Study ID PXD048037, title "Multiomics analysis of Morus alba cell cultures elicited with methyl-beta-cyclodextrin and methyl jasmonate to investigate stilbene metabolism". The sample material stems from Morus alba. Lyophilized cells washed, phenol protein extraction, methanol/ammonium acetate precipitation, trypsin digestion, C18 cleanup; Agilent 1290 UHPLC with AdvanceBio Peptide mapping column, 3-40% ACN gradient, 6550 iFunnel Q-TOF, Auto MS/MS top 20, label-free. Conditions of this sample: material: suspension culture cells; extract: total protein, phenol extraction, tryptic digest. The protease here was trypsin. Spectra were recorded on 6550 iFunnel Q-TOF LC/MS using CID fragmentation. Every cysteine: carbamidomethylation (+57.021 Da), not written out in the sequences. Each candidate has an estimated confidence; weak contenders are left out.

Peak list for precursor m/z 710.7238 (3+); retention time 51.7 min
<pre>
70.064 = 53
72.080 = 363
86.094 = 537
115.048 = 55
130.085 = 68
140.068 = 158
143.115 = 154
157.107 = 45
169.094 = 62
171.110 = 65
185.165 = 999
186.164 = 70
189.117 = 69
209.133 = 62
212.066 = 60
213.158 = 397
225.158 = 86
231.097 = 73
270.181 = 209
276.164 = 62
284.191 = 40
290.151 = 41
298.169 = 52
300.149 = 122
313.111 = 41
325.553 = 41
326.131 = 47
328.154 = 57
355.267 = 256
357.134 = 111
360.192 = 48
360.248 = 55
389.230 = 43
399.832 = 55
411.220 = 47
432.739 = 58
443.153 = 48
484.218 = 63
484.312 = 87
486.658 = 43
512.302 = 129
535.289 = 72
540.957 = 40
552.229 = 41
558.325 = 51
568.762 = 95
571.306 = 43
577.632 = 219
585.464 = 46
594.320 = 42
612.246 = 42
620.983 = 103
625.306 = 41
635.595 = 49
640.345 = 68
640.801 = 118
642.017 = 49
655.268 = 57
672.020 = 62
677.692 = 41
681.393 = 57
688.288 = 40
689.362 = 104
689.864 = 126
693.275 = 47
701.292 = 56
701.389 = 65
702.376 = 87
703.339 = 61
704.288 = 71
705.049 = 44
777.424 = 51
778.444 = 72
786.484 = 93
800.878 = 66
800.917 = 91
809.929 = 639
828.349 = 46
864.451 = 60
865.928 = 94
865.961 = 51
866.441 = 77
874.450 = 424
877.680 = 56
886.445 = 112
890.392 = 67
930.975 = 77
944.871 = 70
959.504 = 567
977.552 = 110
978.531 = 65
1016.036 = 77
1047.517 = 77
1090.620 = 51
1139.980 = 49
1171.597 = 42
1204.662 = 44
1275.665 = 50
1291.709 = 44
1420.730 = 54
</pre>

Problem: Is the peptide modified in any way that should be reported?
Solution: No, none.

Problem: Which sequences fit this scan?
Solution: VIGIEPTESNILSGGKPGPHK
How sure: firm

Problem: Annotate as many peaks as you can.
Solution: 535.289 (y5), 777.424 (y8), 864.451 (y9), 432.739 (y9(2+)), 977.552 (y10), 1090.620 (y11), 1204.662 (y12), 1291.709 (y13), 1420.730 (y14), 809.929 (y16(2+)), 874.450 (y17(2+)), 930.975 (y18(2+)), 959.504 (y19(2+)), 1016.036 (y20(2+)), 677.692 (y20(3+)), 213.158 (b2), 270.181 (b3), 512.302 (b5), 130.085 (y1-NH3), 594.320 (y12-NH3(2+)), 702.376 (y14-NH3(2+)), 800.917 (y16-H2O(2+)), 865.928 (y17-NH3(2+)), 185.165 (a2), 484.312 (a5), 705.049 (precursor-NH3(3+)), 115.048 (internal GG), 143.115 (internal IG-CO), 171.110 (internal IG), 231.097 (internal TE), 70.064 (immonium P), 72.080 (immonium V), 86.094 (immonium L/I)